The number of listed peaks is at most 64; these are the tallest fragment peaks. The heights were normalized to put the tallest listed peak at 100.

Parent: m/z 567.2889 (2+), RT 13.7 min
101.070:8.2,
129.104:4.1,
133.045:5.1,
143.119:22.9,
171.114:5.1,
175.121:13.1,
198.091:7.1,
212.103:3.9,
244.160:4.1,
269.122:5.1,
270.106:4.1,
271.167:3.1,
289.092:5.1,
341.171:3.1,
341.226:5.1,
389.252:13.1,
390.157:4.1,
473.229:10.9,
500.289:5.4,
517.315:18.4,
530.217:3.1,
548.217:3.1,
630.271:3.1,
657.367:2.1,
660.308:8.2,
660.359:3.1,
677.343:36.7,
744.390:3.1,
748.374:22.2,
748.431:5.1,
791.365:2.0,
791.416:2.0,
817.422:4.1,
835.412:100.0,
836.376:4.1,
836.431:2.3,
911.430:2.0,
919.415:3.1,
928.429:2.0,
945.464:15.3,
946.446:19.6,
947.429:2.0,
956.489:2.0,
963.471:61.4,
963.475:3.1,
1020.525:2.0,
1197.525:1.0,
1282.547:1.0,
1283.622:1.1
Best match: AVQSAC[Carbamidomethyl]QTLR 99%
Modified residues: carbamidomethylation on C6
Molecular formula: C45H80N16O16S
Error: -2.3 ppm
Matched intensity: 76%
Bond coverage: 7 of 9
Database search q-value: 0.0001
Peak assignments:
imm. C(cam): 133.045
a2+: 143.119
b2+: 171.114
y1+: 175.121
y3+: 389.252
y8-H2O++: 473.229
y4-NH3+: 500.289
y4+: 517.315
y5-NH3+: 660.308
y5+: 677.343
y6+: 748.374
y7+: 835.412
y8-H2O+: 945.464
y8-NH3+: 946.446
y8+: 963.471

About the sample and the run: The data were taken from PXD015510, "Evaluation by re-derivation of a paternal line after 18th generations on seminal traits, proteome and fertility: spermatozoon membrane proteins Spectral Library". The biological source of the sample is Oryctolagus cuniculus cuniculus. The sample: strain: paternal line R; material: spermatozoa. The enzyme used for digestion was trypsin. Data acquired on TripleTOF 5600.